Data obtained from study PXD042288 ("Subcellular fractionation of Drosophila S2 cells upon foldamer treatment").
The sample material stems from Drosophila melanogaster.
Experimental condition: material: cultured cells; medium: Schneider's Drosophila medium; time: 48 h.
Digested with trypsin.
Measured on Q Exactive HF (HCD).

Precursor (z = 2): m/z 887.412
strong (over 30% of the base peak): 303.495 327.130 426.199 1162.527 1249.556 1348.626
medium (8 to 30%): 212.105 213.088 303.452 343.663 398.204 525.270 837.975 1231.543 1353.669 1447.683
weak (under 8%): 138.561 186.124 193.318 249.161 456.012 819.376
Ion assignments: 819.38 (y7) | 1162.53 (y10) | 1249.56 (y11) | 1348.63 (y12) | 1447.68 (y13) | 213.09 (b2) | 327.13 (b3) | 426.20 (b4) | 525.27 (b5) | 1231.54 (y11-H2O) | 398.20 (a4) | 212.11 (internal PN)
Peptide: DPNVVSSQQEEDDIAK (confidence 90%)
Chemical formula: C72H116N20O32
Calculated monoisotopic mass: 1772.8065 Da
Explained intensity: 75%
Bonds covered: 6 of 15
Protein's organism: Drosophila melanogaster
Observed mass: 1772.809 Da
Order taken from the database: D1-P2, S7-Q9, E10-K16